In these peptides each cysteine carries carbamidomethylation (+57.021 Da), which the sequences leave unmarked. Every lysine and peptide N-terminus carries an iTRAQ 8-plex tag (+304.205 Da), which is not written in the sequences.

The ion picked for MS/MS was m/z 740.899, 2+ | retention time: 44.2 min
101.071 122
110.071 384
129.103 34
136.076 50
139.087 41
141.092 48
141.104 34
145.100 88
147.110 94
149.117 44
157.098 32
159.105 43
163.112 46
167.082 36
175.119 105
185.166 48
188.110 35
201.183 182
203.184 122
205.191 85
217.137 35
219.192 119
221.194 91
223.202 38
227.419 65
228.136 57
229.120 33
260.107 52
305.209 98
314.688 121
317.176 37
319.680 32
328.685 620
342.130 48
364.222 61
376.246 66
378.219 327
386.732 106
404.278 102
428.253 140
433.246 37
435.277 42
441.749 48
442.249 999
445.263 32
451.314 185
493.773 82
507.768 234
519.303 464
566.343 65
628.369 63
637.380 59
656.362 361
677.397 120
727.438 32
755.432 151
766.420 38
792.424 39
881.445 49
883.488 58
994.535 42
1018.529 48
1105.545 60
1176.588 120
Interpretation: ASPEDLEFIR, very likely
Modifications: only the fixed ones
Elemental formula: C59[13C]7H105N16[15N]O21
Intensity explained: 7%
From protein: TBC1 domain family member 25 (TBC1D25, A0A452FZ71)
Species: Capra hircus
Stretches of unproven order: P3-E4, L6-E7, F8-I9
Peak assignments: y5 (677.397), y1 (175.119), b1 (376.246), y9 (1105.545), y8 (1018.529), y3 (435.277), y6 (792.424), b2-H2O (445.263)
Likely also present: VDHVQMIVLDEADK (3+), giving y1 (451.314), b2 (519.303), y2 (566.343), y3 (637.380), b3 (656.362), b4 (755.432), y4 (766.420), y5 (881.445), b5 (883.488), y6 (994.535)

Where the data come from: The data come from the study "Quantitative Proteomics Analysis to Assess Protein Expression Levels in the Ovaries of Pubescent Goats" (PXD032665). organism=Capra hircus. Sample conditions: strain: Anhui white goat; material: ovary; itraq mix: prepubertal and pubertal ovaries. Digestion protease: trypsin. Spectra were acquired on Q Exactive HF.